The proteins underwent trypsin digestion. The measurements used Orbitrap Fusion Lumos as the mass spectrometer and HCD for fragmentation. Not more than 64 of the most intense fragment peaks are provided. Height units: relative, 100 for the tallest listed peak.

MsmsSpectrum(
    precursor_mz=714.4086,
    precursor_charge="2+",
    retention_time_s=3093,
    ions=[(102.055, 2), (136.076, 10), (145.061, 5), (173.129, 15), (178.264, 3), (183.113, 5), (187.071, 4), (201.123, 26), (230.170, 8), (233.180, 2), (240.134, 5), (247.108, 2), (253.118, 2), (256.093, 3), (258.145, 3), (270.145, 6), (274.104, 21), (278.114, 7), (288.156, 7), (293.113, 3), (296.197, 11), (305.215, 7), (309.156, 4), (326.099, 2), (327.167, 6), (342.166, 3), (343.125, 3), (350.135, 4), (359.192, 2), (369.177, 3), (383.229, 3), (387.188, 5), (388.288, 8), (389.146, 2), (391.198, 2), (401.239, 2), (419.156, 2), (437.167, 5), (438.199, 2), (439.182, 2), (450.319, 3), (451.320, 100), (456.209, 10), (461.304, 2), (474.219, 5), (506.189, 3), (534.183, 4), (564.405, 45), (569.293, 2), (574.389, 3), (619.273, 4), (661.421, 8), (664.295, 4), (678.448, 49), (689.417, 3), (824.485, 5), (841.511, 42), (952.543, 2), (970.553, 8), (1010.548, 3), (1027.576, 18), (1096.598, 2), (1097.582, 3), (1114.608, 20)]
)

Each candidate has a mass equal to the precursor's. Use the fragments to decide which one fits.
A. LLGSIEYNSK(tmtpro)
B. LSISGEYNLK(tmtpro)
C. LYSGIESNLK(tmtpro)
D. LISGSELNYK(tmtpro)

Candidate B.

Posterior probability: 99%
Explained peaks: 102.055 -> imm E, 136.076 -> imm Y, 145.061 -> int SG, 173.129 -> a2, 183.113 -> b2-H2O, 187.071 -> int GE, 201.123 -> b2, 240.134 -> int ISG-H2O, 256.093 -> int SGE-H2O, 258.145 -> int ISG, 270.145 -> int SIS-H2O, 274.104 -> int SGE, 278.114 -> int YN, 288.156 -> int SIS, 293.113 -> int EY, 296.197 -> b3-H2O, 305.215 -> intact tag, 350.135 -> int GEY, 383.229 -> b4-H2O, 387.188 -> int ISGE, 391.198 -> int YNL, 401.239 -> b4, 437.167 -> int SGEY, 451.320 -> y1, 564.405 -> y2, 569.293 -> b6-H2O, 661.421 -> y3-NH3, 678.448 -> y3, 824.485 -> y4-NH3, 841.511 -> y4, 952.543 -> y5-H2O, 970.553 -> y5, 1010.548 -> y6-NH3, 1027.576 -> y6, 1096.598 -> y7-H2O, 1097.582 -> y7-NH3, 1114.608 -> y7